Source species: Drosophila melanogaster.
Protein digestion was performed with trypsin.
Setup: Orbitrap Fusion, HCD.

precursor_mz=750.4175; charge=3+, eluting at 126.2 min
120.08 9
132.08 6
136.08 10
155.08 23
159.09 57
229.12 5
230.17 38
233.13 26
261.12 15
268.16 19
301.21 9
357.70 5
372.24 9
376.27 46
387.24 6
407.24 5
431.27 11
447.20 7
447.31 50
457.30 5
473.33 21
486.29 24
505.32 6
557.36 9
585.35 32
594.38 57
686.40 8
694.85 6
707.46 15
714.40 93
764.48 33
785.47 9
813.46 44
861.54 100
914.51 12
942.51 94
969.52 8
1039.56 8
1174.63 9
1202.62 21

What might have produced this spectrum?
[+229.1629]-AANVEVEPYWPGLFAK[+229.1629] - 99%

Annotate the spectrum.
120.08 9 imm(F)
132.08 6 ?
136.08 10 imm(Y)
155.08 23 internal-PG
159.09 57 imm(W)
229.12 5 internal-VE
230.17 38 cleaved tag
233.13 26 internal-PY-CO
261.12 15 internal-PY
268.16 19 internal-PGL
301.21 9 b1
357.70 5 ?
372.24 9 b2
376.27 46 y1
387.24 6 ?
407.24 5 ?
431.27 11 y6^2
447.20 7 internal-PYW
447.31 50 y2
457.30 5 ?
473.33 21 ?
486.29 24 b3
505.32 6 ?
557.36 9 a4
585.35 32 b4
594.38 57 y3
686.40 8 a5
694.85 6 ?
707.46 15 y4
714.40 93 b5
764.48 33 y5
785.47 9 a6
813.46 44 b6
861.54 100 y6
914.51 12 a7
942.51 94 b7
969.52 8 ?
1039.56 8 b8
1174.63 9 a9
1202.62 21 b9

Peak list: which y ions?
y1, y2, y3, y4, y5 and y6.

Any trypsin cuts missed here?
Count: 0.